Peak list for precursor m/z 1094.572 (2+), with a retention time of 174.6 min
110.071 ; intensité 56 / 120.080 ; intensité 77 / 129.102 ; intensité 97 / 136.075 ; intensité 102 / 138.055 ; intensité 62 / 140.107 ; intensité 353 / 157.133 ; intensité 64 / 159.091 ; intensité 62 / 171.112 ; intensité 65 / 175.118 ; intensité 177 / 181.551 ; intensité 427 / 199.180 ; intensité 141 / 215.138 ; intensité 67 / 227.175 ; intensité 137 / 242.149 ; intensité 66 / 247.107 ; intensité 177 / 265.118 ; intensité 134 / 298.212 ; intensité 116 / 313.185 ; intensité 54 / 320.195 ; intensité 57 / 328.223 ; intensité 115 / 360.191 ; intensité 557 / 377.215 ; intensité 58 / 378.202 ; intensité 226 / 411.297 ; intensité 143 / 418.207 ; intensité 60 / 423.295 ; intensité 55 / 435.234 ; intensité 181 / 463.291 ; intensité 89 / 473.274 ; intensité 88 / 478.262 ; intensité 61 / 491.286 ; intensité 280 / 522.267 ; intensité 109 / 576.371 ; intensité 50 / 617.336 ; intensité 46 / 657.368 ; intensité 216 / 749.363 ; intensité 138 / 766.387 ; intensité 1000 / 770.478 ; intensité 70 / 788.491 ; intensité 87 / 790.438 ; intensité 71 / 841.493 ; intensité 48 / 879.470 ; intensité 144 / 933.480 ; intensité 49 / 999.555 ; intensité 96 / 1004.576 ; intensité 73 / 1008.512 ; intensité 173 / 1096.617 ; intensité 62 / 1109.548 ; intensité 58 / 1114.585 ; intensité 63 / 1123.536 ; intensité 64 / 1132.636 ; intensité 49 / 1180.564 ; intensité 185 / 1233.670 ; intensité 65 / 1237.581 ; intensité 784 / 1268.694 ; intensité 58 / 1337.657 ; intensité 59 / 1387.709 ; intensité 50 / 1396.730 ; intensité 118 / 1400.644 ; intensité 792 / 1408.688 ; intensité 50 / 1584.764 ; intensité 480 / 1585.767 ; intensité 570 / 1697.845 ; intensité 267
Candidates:
1) YTILIK[+56.0262]YGGDEIPFSPYR (prob. 0.90)
Modifications: propionylation on K6
Elemental formula: C105H154N22O29
Cleavages seen: 14 of 17
Protein match: Filamin-A (FLNA, P21333)
Location: 1616-1633
Protein's organism: Homo sapiens
Neutral mass: 2187.129 Da
Fragment ions: {"imm(F)": 120.080, "imm(Y)": 136.075, "y_1": 175.118, "int IL-CO": 199.180, "int TI": 215.138, "int IL": 227.175, "b_2-H2O": 247.107, "b_2": 265.118, "int IK[+56.0262]": 298.212, "int TIL": 328.223, "b_3-H2O": 360.191, "b_3": 378.202, "int LIK[+56.0262]": 411.297, "y_3-NH3": 418.207, "y_3": 435.234, "a_4": 463.291, "b_4-H2O": 473.274, "b_4": 491.286, "y_4": 522.267, "y_6-NH3": 749.363, "y_6": 766.387, "b_6-H2O": 770.478, "b_6": 788.491, "y_7": 879.470, "y_8": 1008.512, "y_9": 1123.536, "y_10": 1180.564, "y_11": 1237.581, "y_12": 1400.644, "y_13": 1584.764, "y_13 isotope": 1585.767, "y_14": 1697.845}

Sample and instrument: Species in the dataset: Escherichia coli and Homo sapiens. Sample details: strain: A549; material: cells; treatment: 4% formaldehyde fixation; dose: 1 mM labeling reagent; time: 30 min labeling; medium: Ham's F-12K with 10% FBS. Proteolysis: trypsin. The peptide ions were fragmented by HCD; the mass spectrometer was Orbitrap Eclipse.